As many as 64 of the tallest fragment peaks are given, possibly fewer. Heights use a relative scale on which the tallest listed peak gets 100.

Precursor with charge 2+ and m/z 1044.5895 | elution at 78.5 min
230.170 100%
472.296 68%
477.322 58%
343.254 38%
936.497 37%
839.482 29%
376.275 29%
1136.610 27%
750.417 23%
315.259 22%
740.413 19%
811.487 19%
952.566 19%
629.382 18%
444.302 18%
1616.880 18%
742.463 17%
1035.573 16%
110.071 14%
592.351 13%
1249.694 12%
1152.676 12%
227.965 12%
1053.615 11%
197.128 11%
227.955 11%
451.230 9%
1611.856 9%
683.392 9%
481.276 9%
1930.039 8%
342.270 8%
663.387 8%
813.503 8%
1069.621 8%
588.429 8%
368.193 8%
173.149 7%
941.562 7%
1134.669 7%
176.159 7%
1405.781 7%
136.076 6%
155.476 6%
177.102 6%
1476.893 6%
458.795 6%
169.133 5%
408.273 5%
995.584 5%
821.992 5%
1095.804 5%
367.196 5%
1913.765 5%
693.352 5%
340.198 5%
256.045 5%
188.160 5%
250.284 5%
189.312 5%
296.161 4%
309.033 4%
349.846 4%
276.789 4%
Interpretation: (tmt)-IEPNGVITVWSADTK(tmt), probability 0.99
Share of listed intensity explained: 71%; Source protein: Lamin Dm0 (Lam, P08928); Taxon: Drosophila melanogaster; Precursor neutral mass: 2087.164 Da; Residues the ladder does not order: P3-N4
Fragment ions: 230.170 = whole tag; 315.259 = a1; 343.254 = b1; 368.193 = int. PNGV; 376.275 = y1; 444.302 = a2; 472.296 = b2; 477.322 = y2; 481.276 = int. PNGVI; 592.351 = y3; 663.387 = y4; 683.392 = b4; 740.413 = b5; 750.417 = y5; 811.487 = a6; 839.482 = b6; 936.497 = y6; 952.566 = b7; 1035.573 = y7; 1053.615 = b8; 1134.669 = b9-H2O; 1136.610 = y8; 1152.676 = b9; 1249.694 = y9; 1405.781 = y11; 1611.856 = b13; 1616.880 = y13

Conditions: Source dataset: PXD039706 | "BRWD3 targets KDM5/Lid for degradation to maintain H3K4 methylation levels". Sample: Drosophila melanogaster. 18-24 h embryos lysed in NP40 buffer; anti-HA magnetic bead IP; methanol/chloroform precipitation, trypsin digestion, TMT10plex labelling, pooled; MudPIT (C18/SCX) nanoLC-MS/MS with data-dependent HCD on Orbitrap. Sample conditions: material: embryos; time: 18-24 h after egg laying; extract: anti-HA immunoprecipitation; mixed conditions: BRWD3-HA IP and Oregon-R control IP, 3 replicates each. Peptides were produced with trypsin as the protease. The instrument was Orbitrap Fusion, and the fragmentation method was HCD.